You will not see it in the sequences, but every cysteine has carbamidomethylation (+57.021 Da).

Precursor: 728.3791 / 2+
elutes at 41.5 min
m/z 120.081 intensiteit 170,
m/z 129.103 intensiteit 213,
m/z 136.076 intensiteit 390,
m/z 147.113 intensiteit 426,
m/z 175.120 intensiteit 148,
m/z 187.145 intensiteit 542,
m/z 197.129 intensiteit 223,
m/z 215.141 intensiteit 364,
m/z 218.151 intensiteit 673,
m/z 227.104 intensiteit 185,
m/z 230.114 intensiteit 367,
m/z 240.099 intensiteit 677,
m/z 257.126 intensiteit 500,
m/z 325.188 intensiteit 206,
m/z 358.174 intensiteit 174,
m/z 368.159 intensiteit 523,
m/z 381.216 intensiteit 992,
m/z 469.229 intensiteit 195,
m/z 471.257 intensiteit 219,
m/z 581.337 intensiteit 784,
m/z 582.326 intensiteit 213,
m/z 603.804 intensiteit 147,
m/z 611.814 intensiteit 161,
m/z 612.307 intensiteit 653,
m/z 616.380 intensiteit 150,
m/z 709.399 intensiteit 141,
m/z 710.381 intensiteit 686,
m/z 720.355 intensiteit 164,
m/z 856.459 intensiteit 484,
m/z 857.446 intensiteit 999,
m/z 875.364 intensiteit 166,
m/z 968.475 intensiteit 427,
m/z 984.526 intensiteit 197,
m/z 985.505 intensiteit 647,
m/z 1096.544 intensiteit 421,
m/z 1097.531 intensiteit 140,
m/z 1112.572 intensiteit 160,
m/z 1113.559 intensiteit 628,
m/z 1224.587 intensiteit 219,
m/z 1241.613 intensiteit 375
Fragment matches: 147.113 is y1 +K | 218.151 is y2 +A | 381.216 is y3 +Y | 581.337 is y5 +SI | 710.381 is y6 +Q(deam) | 857.446 is y7 +F | 985.505 is y8 +Q | 1113.559 is y9 +Q | 1241.613 is y10 +Q | 215.141 is b2 +IT | 471.257 is b4 +QQ | 129.103 is y1-18 | 968.475 is y8-17 | 1096.544 is y9-17 | 1224.587 is y10-17 | 612.307 is y10-18^2 | 197.129 is b2-18 | 325.188 is b3-18 | 187.145 is a2 | 230.114 is internal-TQ | 257.126 is internal-QQ | 358.174 is internal-TQQ | 120.081 is imm F | 136.076 is imm Y
Putative IDs:
  ITQQQFQ(deam)SIYAK - 0.95
Modifications: deamidation on Q7 | Formula: C66H102N16O21 | Monoisotopic mass: 1454.7405 Da | Share of listed intensity explained: 75% | Bonds covered: 9 of 11 | Source protein: Recoverin (RCVRN, P35243) | Position in protein: 44-55 | Organism: Homo sapiens | Observed mass: 1454.744 Da | Residues the ladder does not order: I1-T2, S8-I9

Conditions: The biological material was derived from Homo sapiens. The proteins underwent trypsin digestion. Precursor fragmentation: HCD.